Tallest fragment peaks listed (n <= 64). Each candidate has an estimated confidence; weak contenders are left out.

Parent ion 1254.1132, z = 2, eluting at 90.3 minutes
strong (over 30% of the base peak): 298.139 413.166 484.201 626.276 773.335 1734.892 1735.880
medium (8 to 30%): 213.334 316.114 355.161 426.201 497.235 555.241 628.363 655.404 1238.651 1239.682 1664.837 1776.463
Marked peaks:
y8+: 773.335
b6+: 628.363
b12+: 1238.651
b18+: 1734.892
internal PAE: 298.139
internal AED: 316.114
internal DAPA: 355.161
internal PAED: 413.166
internal PAADA: 426.201
internal PAEDA: 484.201
internal PAADAA: 497.235
internal PAEDAA: 555.241
Candidate peptides:
* GKLSLEPVLDDAPAADAAPAEDAAAE (low)
Observed mass: 2506.212 Da

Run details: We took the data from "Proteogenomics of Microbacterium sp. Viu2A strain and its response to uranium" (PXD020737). Sample from Microbacterium sp. Recorded for this sample: strain: Viu2A. The protease used was trypsin. Mass spectrometer: Q Exactive HF.